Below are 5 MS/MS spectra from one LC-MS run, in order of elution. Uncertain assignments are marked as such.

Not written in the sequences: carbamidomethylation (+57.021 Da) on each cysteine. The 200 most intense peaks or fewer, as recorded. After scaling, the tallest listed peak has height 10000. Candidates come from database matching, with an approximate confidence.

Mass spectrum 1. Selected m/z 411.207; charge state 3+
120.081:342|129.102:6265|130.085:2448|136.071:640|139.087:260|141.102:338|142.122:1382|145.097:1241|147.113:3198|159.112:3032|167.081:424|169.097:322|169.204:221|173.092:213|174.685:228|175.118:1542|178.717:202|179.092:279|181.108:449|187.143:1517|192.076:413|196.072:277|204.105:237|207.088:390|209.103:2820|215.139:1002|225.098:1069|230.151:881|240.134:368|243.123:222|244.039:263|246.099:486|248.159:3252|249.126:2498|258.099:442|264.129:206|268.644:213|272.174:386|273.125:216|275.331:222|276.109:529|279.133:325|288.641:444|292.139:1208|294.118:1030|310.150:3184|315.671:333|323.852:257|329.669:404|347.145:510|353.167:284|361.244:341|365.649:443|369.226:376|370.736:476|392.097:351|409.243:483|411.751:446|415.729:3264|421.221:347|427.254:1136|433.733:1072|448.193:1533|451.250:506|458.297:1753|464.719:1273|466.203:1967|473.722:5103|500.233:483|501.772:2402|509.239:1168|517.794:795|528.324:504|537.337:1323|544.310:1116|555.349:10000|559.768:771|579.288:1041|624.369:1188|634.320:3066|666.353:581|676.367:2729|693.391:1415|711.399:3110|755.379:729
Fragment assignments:
147.113,y1+
248.159,y2+
361.244,y3+
458.297,y4+
555.349,y5+
473.722,y8++
509.239,y9++
559.768,y10++
215.139,b2+
129.102,y1-H2O+
130.085,y1-NH3+
230.151,y2-H2O+
537.337,y5-H2O+
624.369,y6-H3PO4+
353.167,y6-NH3++
711.399,y7-H3PO4+
464.719,y8-H2O++
500.233,y9-H2O++
579.288,b6-H3PO4+
187.143,a2+
292.139,int. TAH-H2O
310.150,int. TAH
392.097,int. HSS[Phospho]
409.243,int. PPLT
Putative IDs: {"ITAHSS[Phospho]PPLTK": 0.90, "ITAHS[Phospho]SPPLTK": 0.05}
Too few site-determining ions to place the modification firmly.
Protein: Probable JmjC domain-containing histone demethylation protein 2C (JMJD1C, Q15652) | Protein's organism: Homo sapiens

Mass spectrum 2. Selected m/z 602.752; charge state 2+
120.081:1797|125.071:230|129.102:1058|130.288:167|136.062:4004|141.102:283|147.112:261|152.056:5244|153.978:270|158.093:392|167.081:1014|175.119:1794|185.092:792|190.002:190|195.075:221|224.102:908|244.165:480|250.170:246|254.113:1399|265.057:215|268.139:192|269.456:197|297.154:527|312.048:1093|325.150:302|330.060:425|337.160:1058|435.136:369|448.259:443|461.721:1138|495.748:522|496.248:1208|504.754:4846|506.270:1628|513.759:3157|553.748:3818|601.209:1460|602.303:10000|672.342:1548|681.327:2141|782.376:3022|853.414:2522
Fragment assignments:
175.119,y1+
496.248,y4+
681.327,y6+
782.376,y7+
853.414,y8+
265.057,b2+
158.093,y1-NH3+
461.721,y9-H2O++
167.081,b2-H3PO4+
254.113,b3-H3PO4+
325.150,b4-H3PO4+
120.081,imm F
Putative IDs: {"S[Phospho]PSATGQSSFR": 0.50, "SPS[Phospho]ATGQSSFR": 0.50}
Too few site-determining ions to place the modification firmly.
Protein: Microtubule-associated serine/threonine-protein kinase 4 (MAST4, O15021) | Protein's organism: Homo sapiens

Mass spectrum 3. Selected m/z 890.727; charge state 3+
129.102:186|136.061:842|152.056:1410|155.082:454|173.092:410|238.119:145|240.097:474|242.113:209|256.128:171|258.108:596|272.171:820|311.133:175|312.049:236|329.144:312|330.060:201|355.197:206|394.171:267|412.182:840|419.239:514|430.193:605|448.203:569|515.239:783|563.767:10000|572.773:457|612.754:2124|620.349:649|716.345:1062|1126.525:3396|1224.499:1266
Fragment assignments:
272.171,y2+
419.239,y3+
1224.499,y12+
612.754,y12++
448.203,b5+
716.345,y8-H3PO4+
515.239,y11-H3PO4++
1126.525,y12-H3PO4+
563.767,y12-H3PO4++
258.108,b3-H2O+
329.144,b4-H2O+
430.193,b5-H2O+
155.082,int. PG
173.092,int. TA
238.119,int. TPG-H2O
242.113,int. SGP
256.128,int. TPG
355.197,int. TPGV
Putative IDs: {"SSTATPGVTSGPSASGTPPSEGGGGS[Phospho]FPR": 0.55}

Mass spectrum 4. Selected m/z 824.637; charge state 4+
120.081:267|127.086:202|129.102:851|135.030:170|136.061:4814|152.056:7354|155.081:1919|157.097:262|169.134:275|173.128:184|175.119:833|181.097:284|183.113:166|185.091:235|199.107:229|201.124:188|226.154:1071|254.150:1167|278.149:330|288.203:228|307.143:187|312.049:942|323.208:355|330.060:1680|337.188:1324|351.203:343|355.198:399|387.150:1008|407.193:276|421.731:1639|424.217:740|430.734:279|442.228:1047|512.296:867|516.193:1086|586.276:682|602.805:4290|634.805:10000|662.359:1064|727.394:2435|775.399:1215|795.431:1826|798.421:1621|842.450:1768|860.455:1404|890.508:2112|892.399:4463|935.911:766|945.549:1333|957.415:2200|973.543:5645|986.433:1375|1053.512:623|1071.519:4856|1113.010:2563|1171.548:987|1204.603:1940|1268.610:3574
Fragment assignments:
175.119,y1+
288.203,y2+
512.296,y4+
727.394,y6+
798.421,y7+
1171.548,y10+
586.276,y10++
1268.610,y11+
634.805,y11++
892.399,y16++
935.911,y17++
986.433,y18++
1113.010,y21++
1071.519,b9+
1204.603,y11-CH4SO+
602.805,y11-CH4SO++
181.097,b2-H3PO4+
278.149,b3-H3PO4+
662.359,b6-H3PO4+
860.455,b8-H3PO4+
430.734,b8-H3PO4++
973.543,b9-H3PO4+
1053.512,b9-H2O+
127.086,int. PG-CO
129.102,int. GV-CO
155.081,int. PG
157.097,int. GV
173.128,int. VT-CO
183.113,int. VT-H2O
185.091,int. SP
199.107,int. PT
201.124,int. VT
254.150,int. PGV
355.198,int. PGVT
387.150,int. PSSD
442.228,int. PGVTS
516.193,int. PSSDE
Putative IDs: {"T[Phospho]PPRDLPTIPGVTSPSSDEPPM[Oxidation]EASQSHLR": 0.95}
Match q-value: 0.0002 | Protein: Eukaryotic translation initiation factor 4E-binding protein 1 (EIF4EBP1, Q13541) | Protein's organism: Homo sapiens

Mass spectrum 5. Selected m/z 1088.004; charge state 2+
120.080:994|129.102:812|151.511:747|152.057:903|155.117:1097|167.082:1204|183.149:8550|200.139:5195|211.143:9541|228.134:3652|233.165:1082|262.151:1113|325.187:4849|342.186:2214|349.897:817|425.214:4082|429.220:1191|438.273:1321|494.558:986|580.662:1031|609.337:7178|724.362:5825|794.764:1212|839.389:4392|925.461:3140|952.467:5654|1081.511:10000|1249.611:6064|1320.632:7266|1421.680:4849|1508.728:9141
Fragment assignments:
262.151,y2+
425.214,y3+
609.337,y5+
724.362,y6+
839.389,y7+
952.467,y8+
1081.511,y9+
228.134,b2+
325.187,b3+
438.273,b4+
1249.611,y11-H3PO4+
1320.632,y12-H3PO4+
1421.680,y13-H3PO4+
1508.728,y14-H3PO4+
925.461,y17-H3PO4++
200.139,a2+
183.149,int. LP-CO
211.143,int. LP
342.186,int. PIM
429.220,int. PIMS
Putative IDs: {"NLPIMSTAS[Phospho]VEIDDALYSR": 0.99}
Protein: Ubiquitin-like modifier-activating enzyme 6 (UBA6, A0AVT1) | Protein's organism: Homo sapiens

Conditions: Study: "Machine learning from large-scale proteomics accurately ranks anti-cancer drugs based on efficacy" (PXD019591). Sample species: Homo sapiens. Proteomic and phosphoproteomic profiling of a panel of AML, esophageal and hepatocellular carcinoma cell lines, each grown in three independent cultures, to train a machine learning model that ranks anti-cancer drugs by efficacy. Runs are basal profiles without drug treatment. Sample details: material: cancer cell line. enzyme=trypsin. Measurements were performed with Q Exactive Plus as the instrument.